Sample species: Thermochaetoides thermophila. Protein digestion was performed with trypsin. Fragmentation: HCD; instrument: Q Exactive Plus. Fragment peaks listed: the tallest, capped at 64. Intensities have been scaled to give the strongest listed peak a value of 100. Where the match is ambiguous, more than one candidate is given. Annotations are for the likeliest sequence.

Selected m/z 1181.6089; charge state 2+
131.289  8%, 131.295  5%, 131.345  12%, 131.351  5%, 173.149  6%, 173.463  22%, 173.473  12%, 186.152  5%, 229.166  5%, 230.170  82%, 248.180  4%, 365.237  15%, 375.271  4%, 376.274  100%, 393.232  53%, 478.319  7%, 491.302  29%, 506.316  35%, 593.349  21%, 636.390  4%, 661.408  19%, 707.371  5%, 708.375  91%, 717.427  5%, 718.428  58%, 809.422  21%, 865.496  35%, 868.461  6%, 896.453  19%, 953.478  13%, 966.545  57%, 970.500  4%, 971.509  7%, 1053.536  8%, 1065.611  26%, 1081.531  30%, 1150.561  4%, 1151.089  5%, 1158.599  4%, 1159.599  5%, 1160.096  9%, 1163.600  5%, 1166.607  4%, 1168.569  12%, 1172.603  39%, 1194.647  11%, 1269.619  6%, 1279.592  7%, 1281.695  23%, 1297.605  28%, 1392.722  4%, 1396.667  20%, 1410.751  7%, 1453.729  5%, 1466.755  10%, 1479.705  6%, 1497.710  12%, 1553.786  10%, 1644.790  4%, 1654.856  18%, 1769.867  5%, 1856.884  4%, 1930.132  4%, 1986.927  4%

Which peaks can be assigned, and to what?
230.170 = intact tag | 365.237 = a1 | 376.274 = y1 | 393.232 = b1 | 478.319 = a2 | 491.302 = y2 | 506.316 = b2 | 593.349 = b3 | 661.408 = y4 | 708.375 = b4 | 718.428 = y5 | 809.422 = b5 | 865.496 = y6 | 868.461 = a6 | 896.453 = b6 | 953.478 = b7 | 966.545 = y7 | 1053.536 = a8 | 1065.611 = y8 | 1081.531 = b8 | 1150.561 = b9-H2O | 1168.569 = b9 | 1172.603 = precursor-H2O^2 | 1194.647 = y9 | 1269.619 = a10 | 1279.592 = b10-H2O | 1281.695 = y10 | 1297.605 = b10 | 1392.722 = y11-NH3 | 1396.667 = b11 | 1466.755 = y12 | 1479.705 = b12-H2O | 1497.710 = b12 | 1553.786 = y13 | 1644.790 = b13 | 1654.856 = y14 | 1769.867 = y15 | 1856.884 = y16 | 1986.927 = b17

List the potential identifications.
{"[+229.1629]-YLSDTSGQSEVTFGGIDK[+229.1629]": 0.99}